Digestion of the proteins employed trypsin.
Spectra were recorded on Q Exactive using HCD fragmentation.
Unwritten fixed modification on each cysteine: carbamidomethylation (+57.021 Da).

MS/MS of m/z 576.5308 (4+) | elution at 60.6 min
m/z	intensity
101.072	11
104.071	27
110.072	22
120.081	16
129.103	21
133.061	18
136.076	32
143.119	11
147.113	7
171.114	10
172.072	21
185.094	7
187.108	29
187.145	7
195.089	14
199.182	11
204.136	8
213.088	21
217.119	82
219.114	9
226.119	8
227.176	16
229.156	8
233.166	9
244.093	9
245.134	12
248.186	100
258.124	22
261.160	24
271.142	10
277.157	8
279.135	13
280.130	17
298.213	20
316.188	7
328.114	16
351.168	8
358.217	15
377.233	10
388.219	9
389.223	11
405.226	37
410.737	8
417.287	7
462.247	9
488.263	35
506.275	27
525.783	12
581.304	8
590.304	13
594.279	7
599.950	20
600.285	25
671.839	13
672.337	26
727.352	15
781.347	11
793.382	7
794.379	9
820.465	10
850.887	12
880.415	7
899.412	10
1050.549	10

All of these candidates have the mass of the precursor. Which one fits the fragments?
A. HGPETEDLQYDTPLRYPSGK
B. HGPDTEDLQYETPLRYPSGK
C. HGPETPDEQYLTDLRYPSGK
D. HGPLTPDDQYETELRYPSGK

D
Matched b and y ions: 6 for A, 6 for B, 6 for C and 16 for D.

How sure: very high, 99%
Peak identities:
ion	m/z
Q immonium	101.072
H immonium	110.072
y1-H2O	129.103
Y immonium	136.076
y1	147.113
y2-NH3	187.108
b2	195.089
y2	204.136
internal PDD	328.114
a4	377.233
y4	388.219
b4	405.226
y7++	410.737
b5-H2O	488.263
b5	506.275
y9++	525.783
y10-H2O++	581.304
y10++	590.304
y15+++	599.950
y15+++ isotope	600.285
y11++	671.839
y12-NH3++	727.352
y13++	793.382
y7	820.465
y14++	850.887
y15++	899.412
y9	1050.549